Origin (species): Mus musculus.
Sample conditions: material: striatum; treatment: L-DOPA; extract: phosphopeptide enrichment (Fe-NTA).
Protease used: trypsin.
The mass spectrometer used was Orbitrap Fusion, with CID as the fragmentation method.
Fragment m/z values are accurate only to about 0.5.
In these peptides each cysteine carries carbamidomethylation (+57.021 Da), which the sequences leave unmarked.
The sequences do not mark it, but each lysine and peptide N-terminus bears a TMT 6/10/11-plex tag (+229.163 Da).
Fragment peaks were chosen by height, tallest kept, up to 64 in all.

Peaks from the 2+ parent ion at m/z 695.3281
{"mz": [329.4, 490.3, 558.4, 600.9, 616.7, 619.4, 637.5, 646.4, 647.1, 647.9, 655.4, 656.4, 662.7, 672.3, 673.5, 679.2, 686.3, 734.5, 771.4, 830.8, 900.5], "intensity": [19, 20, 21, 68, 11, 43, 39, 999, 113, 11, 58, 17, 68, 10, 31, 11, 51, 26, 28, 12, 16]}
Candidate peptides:
1. VCS[Phospho]DEGGK - 0.99
Modifications: phosphorylation on S3
Error: +0.3 ppm
Share of listed intensity explained: 73%
Cleavages seen: 3 of 7
Neutral mass: 1388.642 Da
Order not fixed by the main ion series: V1-S3, G6-K8
Assigned peaks:
- 619.4: y(4)
- 734.5: y(5)
- 771.4: b(4)
- 900.5: b(5)
- 558.4: b(3)-H3PO4
- 673.5: b(4)-H3PO4
- 646.4: parent-H3PO4(2+)
- 686.3: parent-H2O(2+)